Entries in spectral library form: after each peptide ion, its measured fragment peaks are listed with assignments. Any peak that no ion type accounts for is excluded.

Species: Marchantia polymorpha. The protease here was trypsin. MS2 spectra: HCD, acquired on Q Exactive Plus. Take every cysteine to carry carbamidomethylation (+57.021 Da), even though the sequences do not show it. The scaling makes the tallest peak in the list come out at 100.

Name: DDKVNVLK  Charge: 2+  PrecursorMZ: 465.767
* pic 101.108 / 3 "imm K"
* pic 129.102 / 100 "y1-H2O"
* pic 130.086 / 45 "y1-NH3"
* pic 147.113 / 69 "y1"
* pic 186.123 / 4 "int(VN-CO)"
* pic 203.066 / 12 "a2"
* pic 214.118 / 14 "int(VN)"
* pic 231.060 / 8 "b2"
* pic 242.185 / 4 "y2-H2O"
* pic 244.130 / 13 "int(DK)"
* pic 260.196 / 28 "y2"
* pic 313.186 / 17 "int(VNV)"
* pic 327.203 / 6 "int(NVL)"
* pic 341.144 / 7 "b3-H2O"
* pic 342.226 / 14 "y6-NH3^2"
* pic 343.196 / 3 "int(DKV)"
* pic 350.739 / 35 "y6^2"
* pic 359.155 / 13 "b3"
* pic 359.264 / 4 "y3"
* pic 399.247 / 5 "y7-H2O^2"
* pic 399.740 / 7 "y7-NH3^2"
* pic 408.252 / 51 "y7^2"
* pic 440.212 / 7 "b4-H2O"
* pic 441.281 / 4 "int(KVNV)"
* pic 456.760 / 9 "parent-H2O^2"
* pic 457.250 / 12 "parent-NH3^2"
* pic 458.224 / 16 "b4"
* pic 555.244 / 3 "b5-NH3"
* pic 572.265 / 20 "b5"
* pic 643.339 / 7 "a6"
* pic 653.325 / 3 "b6-H2O"
* pic 654.307 / 9 "b6-NH3"
* pic 671.335 / 27 "b6"
* pic 700.467 / 14 "y6"
* pic 784.415 / 9 "b7"
* pic 815.493 / 4 "y7"
Probability: 99%

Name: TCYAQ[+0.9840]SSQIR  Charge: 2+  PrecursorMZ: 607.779
* pic 101.071 / 4 "imm Q"
* pic 136.076 / 99 "imm Y"
* pic 175.119 / 18 "y1"
* pic 234.090 / 17 "a2"
* pic 262.085 / 64 "b2"
* pic 288.203 / 4 "y2"
* pic 395.137 / 5 "int(CYA)"
* pic 425.150 / 10 "b3"
* pic 503.294 / 6 "y4"
* pic 590.325 / 33 "y5"
* pic 719.366 / 42 "y6"
* pic 790.404 / 61 "y7"
* pic 953.467 / 100 "y8"
Probability: 99%

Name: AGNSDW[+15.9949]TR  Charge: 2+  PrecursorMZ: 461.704
* pic 101.071 / 34 "a2"
* pic 112.087 / 8 "imm R-NH3"
* pic 129.066 / 45 "b2"
* pic 158.092 / 11 "y1-NH3"
* pic 175.119 / 100 "y1"
* pic 243.108 / 14 "b3"
* pic 259.140 / 10 "y2-NH3"
* pic 276.165 / 35 "y2"
* pic 389.162 / 7 "y6-NH3^2"
* pic 478.239 / 37 "y3"
* pic 593.266 / 28 "y4"
* pic 662.290 / 8 "y5-H2O"
* pic 680.299 / 43 "y5"
* pic 777.313 / 11 "y6-NH3"
* pic 794.340 / 21 "y6"
* pic 834.337 / 25 "y7-NH3"
* pic 851.359 / 22 "y7"
Probability: 90%

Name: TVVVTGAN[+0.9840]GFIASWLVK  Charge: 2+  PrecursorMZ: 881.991
* pic 120.080 / 53 "imm F"
* pic 129.102 / 22 "y1-H2O"
* pic 130.086 / 13 "y1-NH3"
* pic 147.112 / 24 "y1"
* pic 173.127 / 42 "a2"
* pic 183.112 / 19 "b2-H2O"
* pic 201.123 / 100 "b2"
* pic 246.181 / 12 "y2"
* pic 300.190 / 94 "b3"
* pic 399.259 / 13 "b4"
* pic 632.370 / 9 "y5"
* pic 703.408 / 13 "y6"
* pic 1020.577 / 12 "y9"
* pic 1135.611 / 39 "y10"
* pic 1206.640 / 16 "y11"
* pic 1263.669 / 47 "y12"
* pic 1364.715 / 57 "y13"
Probability: 99%